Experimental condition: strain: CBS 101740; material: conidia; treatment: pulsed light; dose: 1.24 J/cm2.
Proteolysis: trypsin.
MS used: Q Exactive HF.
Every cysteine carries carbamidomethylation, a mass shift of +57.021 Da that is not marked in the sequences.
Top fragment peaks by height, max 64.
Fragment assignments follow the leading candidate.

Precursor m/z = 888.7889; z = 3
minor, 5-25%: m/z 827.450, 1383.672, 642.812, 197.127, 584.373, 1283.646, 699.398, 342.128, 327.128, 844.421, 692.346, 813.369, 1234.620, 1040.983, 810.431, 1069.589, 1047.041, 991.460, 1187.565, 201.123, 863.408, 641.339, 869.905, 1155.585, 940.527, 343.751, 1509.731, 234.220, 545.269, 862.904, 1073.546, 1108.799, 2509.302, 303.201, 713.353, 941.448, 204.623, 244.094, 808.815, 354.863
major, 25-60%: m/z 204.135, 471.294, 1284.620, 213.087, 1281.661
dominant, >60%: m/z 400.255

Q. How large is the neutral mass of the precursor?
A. From (m/z − 1.00728) × 3 we get 2663.345 Da.

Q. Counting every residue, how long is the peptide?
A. 24 residues long.

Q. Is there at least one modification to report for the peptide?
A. No modification to report.

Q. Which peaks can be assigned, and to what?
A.
400.255 y4
204.135 y2
471.294 y5
213.087 int. PD
1281.661 y12
827.450 y8
1383.672 b12
197.127 b2
584.373 y6
699.398 y7
342.128 int. PDE
327.128 int. PDN
692.346 b12²⁺
1234.620 y22²⁺
1040.983 b18²⁺
810.431 y8-NH3
1069.589 y10
863.408 b15²⁺ isotope
641.339 y12²⁺
1155.585 b10
862.904 b15²⁺
303.201 y3
244.094 int. QD

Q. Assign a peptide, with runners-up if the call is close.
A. {"VPDNFTLRPDLDPDEIQDIAPVGK": 0.99}